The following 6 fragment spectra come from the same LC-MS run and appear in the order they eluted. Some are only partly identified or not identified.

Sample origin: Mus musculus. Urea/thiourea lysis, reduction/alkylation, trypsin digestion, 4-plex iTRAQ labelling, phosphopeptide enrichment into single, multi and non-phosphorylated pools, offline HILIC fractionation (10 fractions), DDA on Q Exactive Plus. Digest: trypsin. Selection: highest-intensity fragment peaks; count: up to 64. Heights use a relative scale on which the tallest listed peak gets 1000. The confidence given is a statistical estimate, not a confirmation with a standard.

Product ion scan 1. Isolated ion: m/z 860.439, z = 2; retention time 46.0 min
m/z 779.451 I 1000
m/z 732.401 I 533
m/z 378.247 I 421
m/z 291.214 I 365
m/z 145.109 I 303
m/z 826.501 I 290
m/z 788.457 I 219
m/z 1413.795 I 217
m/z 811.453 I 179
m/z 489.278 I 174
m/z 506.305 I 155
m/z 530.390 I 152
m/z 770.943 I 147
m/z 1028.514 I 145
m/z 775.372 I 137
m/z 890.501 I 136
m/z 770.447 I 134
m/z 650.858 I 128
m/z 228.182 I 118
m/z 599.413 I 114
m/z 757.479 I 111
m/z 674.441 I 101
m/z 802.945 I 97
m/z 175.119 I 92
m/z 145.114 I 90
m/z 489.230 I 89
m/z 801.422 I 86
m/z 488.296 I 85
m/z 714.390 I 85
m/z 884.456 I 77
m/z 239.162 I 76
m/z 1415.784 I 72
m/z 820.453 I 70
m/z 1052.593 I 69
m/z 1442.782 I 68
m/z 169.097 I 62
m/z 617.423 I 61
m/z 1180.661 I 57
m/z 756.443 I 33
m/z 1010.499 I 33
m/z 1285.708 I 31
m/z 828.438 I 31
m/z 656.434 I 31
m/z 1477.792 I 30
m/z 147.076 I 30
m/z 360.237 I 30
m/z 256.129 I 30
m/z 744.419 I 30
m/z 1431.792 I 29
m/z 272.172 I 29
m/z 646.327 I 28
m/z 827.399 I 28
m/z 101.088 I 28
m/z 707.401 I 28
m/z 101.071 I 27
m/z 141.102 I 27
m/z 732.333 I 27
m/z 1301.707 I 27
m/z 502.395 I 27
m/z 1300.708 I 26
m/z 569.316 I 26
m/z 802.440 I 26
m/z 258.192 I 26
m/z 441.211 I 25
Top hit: [iTRAQ4plex]-LK[iTRAQ4plex]SGM[Oxidation]S[Phospho]PEQSK[iTRAQ4plex] 0.99
Modified residues: an iTRAQ 4-plex tag on the N-terminus, an iTRAQ 4-plex tag on K2, oxidation on M5, phosphorylation on S6 and an iTRAQ 4-plex tag on K11
Formula: C61[13C]9H123N17[15N]3O25PS
Calculated monoisotopic mass: 1718.8640 Da
Backbone bonds with an ion: 8 of 10
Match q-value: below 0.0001
Protein: Serine/arginine repetitive matrix protein 2 (Srrm2, Q8BTI8)
Position in protein: 1092-1102
Peaks accounted for: 291.214 is y1; 378.247 is y2; 506.305 is y3; 732.401 is y5; 258.192 is b1; 530.390 is b2; 617.423 is b3; 674.441 is b4; 360.237 is y2-18; 488.296 is y3-18; 489.278 is y3-17; 714.390 is y5-18; 801.422 is y6-98; 599.413 is b3-18; 656.434 is b4-18; 757.479 is b5-64; 890.501 is b6-98; 502.395 is a2; 811.453 is parent-98^2; 828.438 is parent-64^2; 101.071 is immonium Q; 145.109 is whole tag

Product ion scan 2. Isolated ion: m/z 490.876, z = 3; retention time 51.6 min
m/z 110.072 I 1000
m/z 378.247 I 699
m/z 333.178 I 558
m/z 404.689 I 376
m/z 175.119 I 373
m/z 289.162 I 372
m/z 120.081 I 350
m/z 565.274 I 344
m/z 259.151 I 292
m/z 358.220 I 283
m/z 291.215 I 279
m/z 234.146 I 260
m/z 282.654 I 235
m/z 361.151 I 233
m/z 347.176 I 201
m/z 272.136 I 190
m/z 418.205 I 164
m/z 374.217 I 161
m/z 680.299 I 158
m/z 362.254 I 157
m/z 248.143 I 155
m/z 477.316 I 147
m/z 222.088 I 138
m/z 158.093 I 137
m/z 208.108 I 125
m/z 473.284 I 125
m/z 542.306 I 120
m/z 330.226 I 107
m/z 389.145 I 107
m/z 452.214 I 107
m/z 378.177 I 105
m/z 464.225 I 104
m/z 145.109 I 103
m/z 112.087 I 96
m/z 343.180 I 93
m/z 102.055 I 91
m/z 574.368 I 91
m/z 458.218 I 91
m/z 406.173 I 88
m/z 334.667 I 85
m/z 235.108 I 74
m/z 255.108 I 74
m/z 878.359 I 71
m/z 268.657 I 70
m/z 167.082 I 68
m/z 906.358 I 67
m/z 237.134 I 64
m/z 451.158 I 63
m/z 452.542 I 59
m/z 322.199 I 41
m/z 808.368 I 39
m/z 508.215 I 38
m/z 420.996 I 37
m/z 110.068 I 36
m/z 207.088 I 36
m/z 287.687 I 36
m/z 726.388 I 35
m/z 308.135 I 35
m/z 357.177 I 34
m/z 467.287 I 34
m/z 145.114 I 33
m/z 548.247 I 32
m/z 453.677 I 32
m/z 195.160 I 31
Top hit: [iTRAQ4plex]-NVHS[Phospho]EDFENR 0.99
Modified residues: an iTRAQ 4-plex tag on the N-terminus and phosphorylation on S4
Formula: C55[13C]3H88N18[15N]O24P
Calculated monoisotopic mass: 1469.6058 Da
Backbone bonds with an ion: 8 of 9
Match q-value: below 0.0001
Protein: Activity-dependent neuroprotector homeobox protein (Adnp, Q9Z103)
Position in protein: 95-104
Peaks accounted for: 175.119 is y1; 289.162 is y2; 418.205 is y3; 565.274 is y4; 680.299 is y5; 259.151 is b1; 358.220 is b2; 248.143 is b3^2; 453.677 is b6^2; 158.093 is y1-17; 272.136 is y2-17; 548.247 is y4-17; 878.359 is y7-98; 508.215 is y8-98^2; 282.654 is b4-98^2; 347.176 is b5-98^2; 808.368 is b6-98; 404.689 is b6-98^2; 330.226 is a2; 467.287 is a3; 458.218 is parent-98^3; 237.134 is int(VH); 102.055 is immonium E; 110.072 is immonium H; 112.087 is immonium R-17; 120.081 is immonium F; 145.109 is whole tag

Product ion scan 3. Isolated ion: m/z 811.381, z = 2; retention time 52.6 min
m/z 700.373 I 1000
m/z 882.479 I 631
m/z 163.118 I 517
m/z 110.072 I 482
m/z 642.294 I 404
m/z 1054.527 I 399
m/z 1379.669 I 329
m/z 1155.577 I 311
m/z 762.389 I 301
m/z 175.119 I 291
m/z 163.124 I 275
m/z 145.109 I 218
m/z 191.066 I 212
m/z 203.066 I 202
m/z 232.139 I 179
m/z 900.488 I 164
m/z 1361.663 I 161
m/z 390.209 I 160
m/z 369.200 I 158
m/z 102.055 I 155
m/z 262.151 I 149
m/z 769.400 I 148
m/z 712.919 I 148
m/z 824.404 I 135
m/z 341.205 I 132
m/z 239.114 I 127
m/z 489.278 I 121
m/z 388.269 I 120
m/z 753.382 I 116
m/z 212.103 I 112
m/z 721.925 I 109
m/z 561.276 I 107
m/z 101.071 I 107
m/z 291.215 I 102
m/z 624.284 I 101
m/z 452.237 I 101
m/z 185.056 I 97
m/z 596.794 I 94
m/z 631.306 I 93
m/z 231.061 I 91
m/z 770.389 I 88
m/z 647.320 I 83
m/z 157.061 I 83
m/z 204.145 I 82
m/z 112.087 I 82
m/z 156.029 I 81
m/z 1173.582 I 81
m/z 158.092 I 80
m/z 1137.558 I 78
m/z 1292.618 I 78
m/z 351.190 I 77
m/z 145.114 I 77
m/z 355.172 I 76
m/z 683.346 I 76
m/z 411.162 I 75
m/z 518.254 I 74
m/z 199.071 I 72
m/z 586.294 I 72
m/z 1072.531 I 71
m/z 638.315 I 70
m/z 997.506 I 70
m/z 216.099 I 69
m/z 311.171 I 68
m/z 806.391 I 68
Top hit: [iTRAQ4plex]-SHTGDLS[Phospho]PNVQSR 0.99
Modified residues: an iTRAQ 4-plex tag on the N-terminus and phosphorylation on S7
Formula: C60[13C]3H105N21[15N]O26P
Calculated monoisotopic mass: 1620.7379 Da
Backbone bonds with an ion: 8 of 12
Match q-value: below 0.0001
Protein: Arf-GAP with SH3 domain, ANK repeat and PH domain-containing protein 1 (Asap1, Q9QWY8)
Position in protein: 1039-1051
Peaks accounted for: 175.119 is y1; 262.151 is y2; 390.209 is y3; 489.278 is y4; 700.373 is y6; 232.139 is b1; 369.200 is b2; 642.294 is b5; 158.092 is y1-17; 586.294 is y5-17; 683.346 is y6-17; 769.400 is y7-98; 882.479 is y8-98; 997.506 is y9-98; 1054.527 is y10-98; 1155.577 is y11-98; 351.190 is b2-18; 452.237 is b3-18; 624.284 is b5-18; 824.404 is b7-98; 518.254 is b9-98^2; 204.145 is a1; 341.205 is a2; 762.389 is parent-98^2; 212.103 is int(PN); 216.099 is int(QS); 239.114 is int(HT); 311.171 is int(PNV); 411.162 is int(HTGD); 101.071 is immonium Q; 110.072 is immonium H; 112.087 is immonium R-17; 145.109 is whole tag

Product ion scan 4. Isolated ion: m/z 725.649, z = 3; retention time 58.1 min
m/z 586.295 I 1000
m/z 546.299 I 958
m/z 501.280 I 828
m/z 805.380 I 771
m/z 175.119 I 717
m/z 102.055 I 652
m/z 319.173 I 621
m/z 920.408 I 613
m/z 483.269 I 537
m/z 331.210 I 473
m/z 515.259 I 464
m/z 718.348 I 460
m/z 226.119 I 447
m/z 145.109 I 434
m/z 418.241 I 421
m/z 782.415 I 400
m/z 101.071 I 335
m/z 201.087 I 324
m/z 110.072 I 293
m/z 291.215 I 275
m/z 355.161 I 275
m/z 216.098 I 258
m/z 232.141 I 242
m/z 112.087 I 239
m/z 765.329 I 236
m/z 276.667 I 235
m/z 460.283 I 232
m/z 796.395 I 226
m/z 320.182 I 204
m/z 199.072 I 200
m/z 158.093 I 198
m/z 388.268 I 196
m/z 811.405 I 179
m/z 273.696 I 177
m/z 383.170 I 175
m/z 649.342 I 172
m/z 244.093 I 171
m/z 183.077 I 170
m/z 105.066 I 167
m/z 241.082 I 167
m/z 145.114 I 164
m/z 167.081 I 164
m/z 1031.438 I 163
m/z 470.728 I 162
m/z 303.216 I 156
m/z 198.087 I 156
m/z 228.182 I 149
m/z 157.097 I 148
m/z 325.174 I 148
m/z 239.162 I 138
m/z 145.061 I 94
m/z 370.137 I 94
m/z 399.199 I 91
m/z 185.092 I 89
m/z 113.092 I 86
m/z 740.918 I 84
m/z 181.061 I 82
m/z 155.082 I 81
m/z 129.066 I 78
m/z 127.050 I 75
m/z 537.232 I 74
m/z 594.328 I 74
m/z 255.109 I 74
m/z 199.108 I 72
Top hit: [iTRAQ4plex]-SVST[Phospho]PSEAGSQDSGDGAVGSR 0.65; or [iTRAQ4plex]-SVS[Phospho]TPSEAGSQDSGDGAVGSR 0.30
Protein: Cytoplasmic dynein 1 intermediate chain 2 (Dync1i2, O88487)
Position in protein: 86-106
Peaks accounted for (first sequence): 175.119 is y1; 319.173 is y3; 546.299 is y6; 718.348 is y8; 805.380 is y9; 920.408 is y10; 232.141 is b1; 331.210 is b2; 418.241 is b3; 158.093 is y1-17; 1031.438 is y11-17; 501.280 is b4-98; 765.329 is b6-18; 303.216 is a2; 198.087 is int(AGS-18); 216.098 is int(AGS); 244.093 is int(DGA); 101.071 is immonium Q; 102.055 is immonium E; 112.087 is immonium R-17; 145.109 is whole tag

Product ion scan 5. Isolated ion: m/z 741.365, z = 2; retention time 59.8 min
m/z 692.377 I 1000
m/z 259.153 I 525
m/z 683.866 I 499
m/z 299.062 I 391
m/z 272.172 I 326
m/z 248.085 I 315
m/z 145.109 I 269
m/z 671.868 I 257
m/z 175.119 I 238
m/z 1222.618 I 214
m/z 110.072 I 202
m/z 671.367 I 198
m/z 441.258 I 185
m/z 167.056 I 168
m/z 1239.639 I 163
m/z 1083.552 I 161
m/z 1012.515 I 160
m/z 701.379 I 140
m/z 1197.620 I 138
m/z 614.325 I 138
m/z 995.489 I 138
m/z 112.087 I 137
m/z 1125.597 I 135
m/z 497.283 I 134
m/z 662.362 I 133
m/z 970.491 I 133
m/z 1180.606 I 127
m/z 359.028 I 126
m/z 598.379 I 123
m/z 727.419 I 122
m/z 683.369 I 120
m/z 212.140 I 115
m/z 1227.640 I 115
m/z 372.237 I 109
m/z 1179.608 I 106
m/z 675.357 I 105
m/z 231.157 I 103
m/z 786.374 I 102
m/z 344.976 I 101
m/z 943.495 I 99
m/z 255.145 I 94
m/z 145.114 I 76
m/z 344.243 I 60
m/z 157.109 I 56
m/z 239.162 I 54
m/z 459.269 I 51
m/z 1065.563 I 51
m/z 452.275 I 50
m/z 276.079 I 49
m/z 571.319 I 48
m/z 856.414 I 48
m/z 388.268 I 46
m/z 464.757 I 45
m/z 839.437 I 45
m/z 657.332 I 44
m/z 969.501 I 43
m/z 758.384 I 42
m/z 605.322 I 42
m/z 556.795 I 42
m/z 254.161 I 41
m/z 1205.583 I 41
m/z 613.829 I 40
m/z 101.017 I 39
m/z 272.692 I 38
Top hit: [iTRAQ4plex]-NLS[Phospho]SEEVARPR 0.55; or [iTRAQ4plex]-NLSS[Phospho]EEVARPR 0.45
Protein: SH3-containing GRB2-like protein 3-interacting protein 1 (Sgip1, Q8VD37)
Position in protein: 167-177
Peaks accounted for (first sequence): 175.119 is y1; 272.172 is y2; 598.379 is y5; 727.419 is y6; 943.495 is y8; 259.153 is b1; 372.237 is b2; 157.109 is y1-18; 254.161 is y2-18; 255.145 is y2-17; 839.437 is y7-17; 1012.515 is y9-98; 1125.597 is y10-98; 441.258 is b3-98; 657.332 is b5-98; 786.374 is b6-98; 556.795 is b9-98^2; 605.322 is b10-98^2; 231.157 is a1; 344.243 is a2; 692.377 is parent-98^2; 112.087 is immonium R-17; 145.109 is whole tag

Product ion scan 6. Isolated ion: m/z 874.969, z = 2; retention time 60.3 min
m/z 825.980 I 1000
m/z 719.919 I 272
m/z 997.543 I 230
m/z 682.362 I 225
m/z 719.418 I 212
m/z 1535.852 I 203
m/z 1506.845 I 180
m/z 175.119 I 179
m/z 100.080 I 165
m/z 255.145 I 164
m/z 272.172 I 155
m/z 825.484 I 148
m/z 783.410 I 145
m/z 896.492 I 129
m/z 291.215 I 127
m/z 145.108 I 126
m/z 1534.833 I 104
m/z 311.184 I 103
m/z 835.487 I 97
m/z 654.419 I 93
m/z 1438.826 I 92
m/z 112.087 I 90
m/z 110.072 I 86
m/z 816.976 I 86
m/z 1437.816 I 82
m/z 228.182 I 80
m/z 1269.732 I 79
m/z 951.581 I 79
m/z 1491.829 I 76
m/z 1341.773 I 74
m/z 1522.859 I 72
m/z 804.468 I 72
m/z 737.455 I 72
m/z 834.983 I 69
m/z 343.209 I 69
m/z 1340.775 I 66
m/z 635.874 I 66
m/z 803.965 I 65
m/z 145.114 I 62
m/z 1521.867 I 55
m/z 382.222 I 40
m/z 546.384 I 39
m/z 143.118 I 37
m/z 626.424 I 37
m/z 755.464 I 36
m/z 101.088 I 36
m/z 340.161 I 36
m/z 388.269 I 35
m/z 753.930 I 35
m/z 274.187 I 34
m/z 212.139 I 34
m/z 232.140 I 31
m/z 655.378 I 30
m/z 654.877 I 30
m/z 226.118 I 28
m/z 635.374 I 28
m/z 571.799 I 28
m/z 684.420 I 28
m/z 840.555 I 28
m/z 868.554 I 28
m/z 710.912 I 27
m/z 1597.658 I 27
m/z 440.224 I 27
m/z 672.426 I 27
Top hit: [iTRAQ4plex]-S[Phospho]PAK[iTRAQ4plex]TITPQNAPR 0.99
Modified residues: an iTRAQ 4-plex tag on the N-terminus, phosphorylation on S1 and an iTRAQ 4-plex tag on K4
Formula: C67[13C]6H126N21[15N]2O24P
Calculated monoisotopic mass: 1747.9226 Da
Backbone bonds with an ion: 10 of 12
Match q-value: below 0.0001
Protein: Bcl-2-associated transcription factor 1 (Bclaf1, Q8K019)
Position in protein: 299-311
Peaks accounted for: 175.119 is y1; 272.172 is y2; 343.209 is y3; 682.362 is y6; 783.410 is y7; 896.492 is y8; 997.543 is y9; 1269.732 is y10; 635.374 is y10^2; 1340.775 is y11; 1437.816 is y12; 719.418 is y12^2; 255.145 is y2-17; 440.224 is y4-17; 311.184 is b2-98; 382.222 is b3-98; 654.419 is b4-98; 755.464 is b5-98; 868.554 is b6-98; 654.877 is b10-98^2; 825.980 is parent-98^2; 226.118 is int(PQ); 340.161 is int(PQN); 112.087 is immonium R-17; 145.108 is whole tag; 655.378 is b10-98^2 iso1; 719.919 is y12^2 iso1; 1341.773 is y11 iso1; 1438.826 is y12 iso1